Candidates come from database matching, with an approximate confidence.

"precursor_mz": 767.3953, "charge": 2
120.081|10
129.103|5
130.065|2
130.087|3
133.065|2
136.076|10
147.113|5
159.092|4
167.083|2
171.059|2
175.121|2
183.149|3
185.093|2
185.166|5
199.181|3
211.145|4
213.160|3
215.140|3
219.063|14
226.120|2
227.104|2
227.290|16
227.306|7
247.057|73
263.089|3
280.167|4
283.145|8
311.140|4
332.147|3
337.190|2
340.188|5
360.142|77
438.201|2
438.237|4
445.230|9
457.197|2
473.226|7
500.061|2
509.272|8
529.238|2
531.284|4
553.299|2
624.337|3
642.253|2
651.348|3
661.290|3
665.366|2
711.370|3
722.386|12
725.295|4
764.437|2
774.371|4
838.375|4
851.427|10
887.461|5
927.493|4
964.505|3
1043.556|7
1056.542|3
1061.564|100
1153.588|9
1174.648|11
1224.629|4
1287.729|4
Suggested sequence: PC[+45.9877]IIPLEGGVASGFK [99%]
Modifications: methylthio (MMTS) blocking on C2 | Chemical formula: C69H112N16O19S2 | Error: +1.9 ppm | Intensity explained: 73% | Cleavages seen: 10 of 14 | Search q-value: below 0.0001 | Residues whose order the peaks leave open: P1-C2, G9-V10, S12-F14
Peak labels: 1061.56 -> y11 | 360.14 -> b3 | 247.06 -> b2 | 219.06 -> a2 | 722.39 -> y8 | 1174.65 -> y12 | 851.43 -> y9 | 120.08 -> imm. F | 445.23 -> a4 | 509.27 -> y5 | 1043.56 -> y11-H2O | 473.23 -> b4 | 340.19 -> int(PLE) | 147.11 -> y1 | 129.10 -> y1-H2O | 438.24 -> y4 | 1287.73 -> y13 | 211.15 -> int(IP) | 531.28 -> y11^2 | 183.15 -> int(IP-CO) | 130.09 -> y1-NH3 | 332.15 -> a3 | 964.51 -> y10 | 263.09 -> int(C[+45.9877]I) | 665.37 -> y7 | 553.30 -> int(PLEGGV)

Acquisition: The sample is from Arabidopsis thaliana. Recorded for this sample: strain: Col-0; material: seedlings, 7-day-old; extract: streptavidin pull-down of biotinylated proteins, on-bead trypsin digest. The digestion used trypsin. The peptide ions were fragmented by HCD; the mass spectrometer was Orbitrap Exploris 480.